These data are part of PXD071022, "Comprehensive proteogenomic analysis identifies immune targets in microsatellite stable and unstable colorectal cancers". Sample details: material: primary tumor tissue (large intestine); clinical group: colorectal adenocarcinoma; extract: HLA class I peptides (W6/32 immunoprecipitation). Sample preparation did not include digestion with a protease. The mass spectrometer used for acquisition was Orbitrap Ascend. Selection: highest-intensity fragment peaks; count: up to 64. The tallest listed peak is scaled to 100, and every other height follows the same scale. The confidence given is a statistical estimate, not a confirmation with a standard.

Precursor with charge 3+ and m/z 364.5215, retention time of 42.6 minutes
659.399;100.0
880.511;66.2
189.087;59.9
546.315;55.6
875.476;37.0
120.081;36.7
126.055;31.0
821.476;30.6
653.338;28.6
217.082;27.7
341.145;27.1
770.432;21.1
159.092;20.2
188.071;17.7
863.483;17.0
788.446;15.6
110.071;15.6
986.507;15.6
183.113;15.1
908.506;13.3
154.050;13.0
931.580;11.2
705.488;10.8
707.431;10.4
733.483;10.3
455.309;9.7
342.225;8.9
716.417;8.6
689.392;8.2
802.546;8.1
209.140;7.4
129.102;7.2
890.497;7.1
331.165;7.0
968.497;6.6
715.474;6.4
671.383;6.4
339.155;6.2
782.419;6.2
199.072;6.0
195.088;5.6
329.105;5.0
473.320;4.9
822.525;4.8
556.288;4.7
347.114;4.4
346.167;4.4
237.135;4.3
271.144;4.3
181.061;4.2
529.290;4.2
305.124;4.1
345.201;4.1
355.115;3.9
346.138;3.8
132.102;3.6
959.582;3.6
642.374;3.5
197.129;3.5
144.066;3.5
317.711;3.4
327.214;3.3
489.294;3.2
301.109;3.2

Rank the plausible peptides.
SESELGRKW
Confidence: near certain, 99%

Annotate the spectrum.
* 159.092 = imm(W)
* 189.087 = a_2
* 199.072 = b_2-H2O
* 217.082 = b_2
* 327.214 = internal-LGR
* 342.225 = internal-GRK
* 455.309 = internal-LGRK
* 489.294 = y_3
* 529.290 = y_4-NH3
* 546.315 = y_4
* 642.374 = y_5-NH3
* 659.399 = y_5
* 770.432 = y_6-H2O
* 788.446 = y_6
* 875.476 = y_7
* 986.507 = y_8-H2O

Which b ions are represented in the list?
b2.

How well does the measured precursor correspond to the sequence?
Computed m/z 364.5209, giving +1.8 ppm error.

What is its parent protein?
MICOS complex subunit MIC10 (MICOS10, Q5TGZ0), residues 2 to 10.

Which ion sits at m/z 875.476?
The ion observed at m/z 875.476 is y_7. It represents the last 7 residues (SELGRKW), charge 1+.